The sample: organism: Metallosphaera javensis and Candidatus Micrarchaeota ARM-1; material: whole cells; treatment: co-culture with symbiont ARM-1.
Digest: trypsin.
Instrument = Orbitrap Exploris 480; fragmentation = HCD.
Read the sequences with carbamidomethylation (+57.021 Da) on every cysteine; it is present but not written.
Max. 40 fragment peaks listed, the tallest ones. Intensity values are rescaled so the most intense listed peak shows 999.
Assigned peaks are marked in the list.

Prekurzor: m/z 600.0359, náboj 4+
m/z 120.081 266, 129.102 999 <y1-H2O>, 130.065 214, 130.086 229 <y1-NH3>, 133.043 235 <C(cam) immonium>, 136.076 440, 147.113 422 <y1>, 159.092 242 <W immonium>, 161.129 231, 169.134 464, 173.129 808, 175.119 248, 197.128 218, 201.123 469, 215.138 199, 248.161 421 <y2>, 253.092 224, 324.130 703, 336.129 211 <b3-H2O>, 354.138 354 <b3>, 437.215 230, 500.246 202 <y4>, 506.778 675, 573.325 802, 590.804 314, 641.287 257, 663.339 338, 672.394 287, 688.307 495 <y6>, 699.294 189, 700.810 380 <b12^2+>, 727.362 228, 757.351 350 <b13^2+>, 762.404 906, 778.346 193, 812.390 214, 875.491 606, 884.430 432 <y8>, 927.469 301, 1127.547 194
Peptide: DTHPVGWCPVHNLPVGMHDTK (confidence 90%)
Calculated monoisotopic mass: 2396.1154 Da | Precursor error: -0.4 ppm | Explained intensity: 33% | Bond coverage: 7 of 20 | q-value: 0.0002